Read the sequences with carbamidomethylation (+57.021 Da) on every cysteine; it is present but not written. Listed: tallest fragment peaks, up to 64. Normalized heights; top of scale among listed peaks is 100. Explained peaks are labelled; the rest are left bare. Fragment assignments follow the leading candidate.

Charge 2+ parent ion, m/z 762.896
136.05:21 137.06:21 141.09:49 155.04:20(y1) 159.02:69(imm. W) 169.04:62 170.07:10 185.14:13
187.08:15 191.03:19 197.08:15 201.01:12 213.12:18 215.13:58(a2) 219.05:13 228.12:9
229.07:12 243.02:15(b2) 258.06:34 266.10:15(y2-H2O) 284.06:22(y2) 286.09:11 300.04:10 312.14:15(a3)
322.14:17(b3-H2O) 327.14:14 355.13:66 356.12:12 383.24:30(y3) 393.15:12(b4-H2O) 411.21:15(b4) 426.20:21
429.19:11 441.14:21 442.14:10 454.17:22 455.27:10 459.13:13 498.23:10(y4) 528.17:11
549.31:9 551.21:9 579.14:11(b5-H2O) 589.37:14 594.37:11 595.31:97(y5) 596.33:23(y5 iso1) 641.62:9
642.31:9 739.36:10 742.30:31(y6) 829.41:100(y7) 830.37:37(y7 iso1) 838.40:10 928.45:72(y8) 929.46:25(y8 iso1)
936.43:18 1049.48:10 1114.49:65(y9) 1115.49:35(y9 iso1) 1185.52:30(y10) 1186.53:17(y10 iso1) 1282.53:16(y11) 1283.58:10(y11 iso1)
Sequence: ELPAWVSFPDVEK[Label:13C(6)15N(2)]
Confidence: 99%
Modified residues: a heavy SILAC label on K13
From protein: Extended synaptotagmin-1 (ESYT1, Q9BSJ8)
Position in protein: 126-138
Neutral mass: 1523.777 Da
Stretches of unproven order: E1-L2

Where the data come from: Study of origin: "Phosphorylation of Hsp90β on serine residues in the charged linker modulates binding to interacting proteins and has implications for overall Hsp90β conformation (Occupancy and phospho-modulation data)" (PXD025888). Sampled organism(s): Homo sapiens. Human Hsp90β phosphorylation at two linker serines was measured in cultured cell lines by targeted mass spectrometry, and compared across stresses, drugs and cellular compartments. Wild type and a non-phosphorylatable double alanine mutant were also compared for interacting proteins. Data acquired on Orbitrap Fusion. Fragments were measured at unit resolution, so match them within 0.5 m/z.